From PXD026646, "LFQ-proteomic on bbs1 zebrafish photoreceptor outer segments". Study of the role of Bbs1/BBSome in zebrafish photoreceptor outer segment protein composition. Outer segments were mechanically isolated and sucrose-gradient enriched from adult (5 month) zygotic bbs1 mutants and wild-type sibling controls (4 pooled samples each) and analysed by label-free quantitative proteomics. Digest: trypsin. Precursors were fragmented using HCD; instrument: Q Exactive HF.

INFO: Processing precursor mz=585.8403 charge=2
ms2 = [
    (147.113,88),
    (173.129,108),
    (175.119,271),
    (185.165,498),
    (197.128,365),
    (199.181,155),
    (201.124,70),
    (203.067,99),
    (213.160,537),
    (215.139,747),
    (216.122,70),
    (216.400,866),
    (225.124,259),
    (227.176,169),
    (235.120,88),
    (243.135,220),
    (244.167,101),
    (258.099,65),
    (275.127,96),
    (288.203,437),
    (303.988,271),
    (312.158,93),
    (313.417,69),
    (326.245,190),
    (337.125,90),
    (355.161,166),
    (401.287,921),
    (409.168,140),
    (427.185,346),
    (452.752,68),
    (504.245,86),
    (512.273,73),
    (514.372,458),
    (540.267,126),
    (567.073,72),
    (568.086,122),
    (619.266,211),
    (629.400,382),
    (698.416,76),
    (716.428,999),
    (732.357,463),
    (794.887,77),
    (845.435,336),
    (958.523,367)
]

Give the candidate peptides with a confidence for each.
VLLLIDDQNK - confident

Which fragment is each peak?
147.113: y1
504.245: y4
619.266: y5
732.357: y6
845.435: y7
958.523: y8
213.160: b2
326.245: b3
185.165: a2

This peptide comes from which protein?
ER membrane protein complex subunit 1 (emc1, A0A8M9PDY1), residues 610 to 619.

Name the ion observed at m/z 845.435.
The peak at m/z 845.435 is the ion y7, which here means the last 7 residues (LIDDQNK), charge 1+.